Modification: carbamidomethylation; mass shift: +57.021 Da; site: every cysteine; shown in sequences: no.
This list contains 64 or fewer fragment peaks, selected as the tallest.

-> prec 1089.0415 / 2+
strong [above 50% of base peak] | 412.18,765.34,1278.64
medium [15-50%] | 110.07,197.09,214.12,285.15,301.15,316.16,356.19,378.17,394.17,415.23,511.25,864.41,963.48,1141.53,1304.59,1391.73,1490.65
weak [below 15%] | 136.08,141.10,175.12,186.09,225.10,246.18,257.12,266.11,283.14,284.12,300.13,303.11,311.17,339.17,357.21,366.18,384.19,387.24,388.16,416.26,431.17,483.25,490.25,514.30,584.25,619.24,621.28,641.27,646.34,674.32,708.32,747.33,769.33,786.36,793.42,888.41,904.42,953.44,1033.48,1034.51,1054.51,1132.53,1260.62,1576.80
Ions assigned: y(2) = 246.18, y(4) = 490.25, y(5) = 621.28, y(6) = 708.32, y(7) = 765.34, y(8) = 864.41, y(9) = 963.48, y(10) = 1034.51, y(12) = 1278.64, y(13) = 1391.73, y(15) = 1576.80, b(2) = 214.12, b(3) = 285.15, b(4) = 356.19, y(3)-H2O = 357.21, y(7)-H2O = 747.33, y(12)-H2O = 1260.62, b(2)-NH3 = 197.09, b(4)-NH3 = 339.17, b(6)-NH3 = 584.25, b(7)-NH3 = 641.27, b(8)-NH3 = 769.33, internal-NA = 186.09, internal-NAA = 257.12, internal-NGQ = 300.13, internal-MNG = 303.11, internal-PFA = 316.16, internal-NAAM = 388.16, internal-PFAV = 415.23, internal-MNGQ = 431.17, internal-PFAVV = 514.30
Best match: VNAAMNGQLPFAVVGSMDEVK
Estimated confidence: 99%
Alternatives: -
PTMs: none
Calculated monoisotopic mass: 2176.0657 Da
Mass error: +1.3 ppm
Explained intensity: 58%
Backbone bonds with an ion: 14 of 20

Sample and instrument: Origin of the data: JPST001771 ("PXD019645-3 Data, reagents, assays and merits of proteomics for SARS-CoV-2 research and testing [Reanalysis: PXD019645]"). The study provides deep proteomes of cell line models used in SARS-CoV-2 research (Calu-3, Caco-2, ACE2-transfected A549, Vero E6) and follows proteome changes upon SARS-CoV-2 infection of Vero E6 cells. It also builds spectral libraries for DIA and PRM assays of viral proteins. The sample: material: cells. The sample was digested using trypsin. The instrument in this experiment was Orbitrap Fusion Lumos.